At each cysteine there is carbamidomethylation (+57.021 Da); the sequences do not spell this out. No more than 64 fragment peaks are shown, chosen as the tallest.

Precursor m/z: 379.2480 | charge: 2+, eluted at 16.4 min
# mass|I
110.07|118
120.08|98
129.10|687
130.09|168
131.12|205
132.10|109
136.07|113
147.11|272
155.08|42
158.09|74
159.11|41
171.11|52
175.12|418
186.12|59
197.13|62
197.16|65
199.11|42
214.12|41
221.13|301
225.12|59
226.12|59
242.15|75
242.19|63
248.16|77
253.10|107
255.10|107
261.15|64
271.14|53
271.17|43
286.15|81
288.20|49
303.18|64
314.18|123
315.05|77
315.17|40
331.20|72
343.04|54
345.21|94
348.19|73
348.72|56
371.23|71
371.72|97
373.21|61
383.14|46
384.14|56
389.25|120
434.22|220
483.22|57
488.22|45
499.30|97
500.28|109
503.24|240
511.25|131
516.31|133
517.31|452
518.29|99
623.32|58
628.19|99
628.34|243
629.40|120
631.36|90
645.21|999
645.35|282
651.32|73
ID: KLGVNVK 0.55; KLSPGKK 0.20
Precursor neutral mass: 756.481 Da
Annotated peaks under the best match: 129.10 is y(1)-18 | 130.09 is y(1)-17 | 147.11 is y(1) | 242.19 is b(2) | 516.31 is y(5) | 629.40 is y(6)

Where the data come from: Protein cleavage by trypsin. Precursors were fragmented using HCD; instrument: Orbitrap Exploris 480.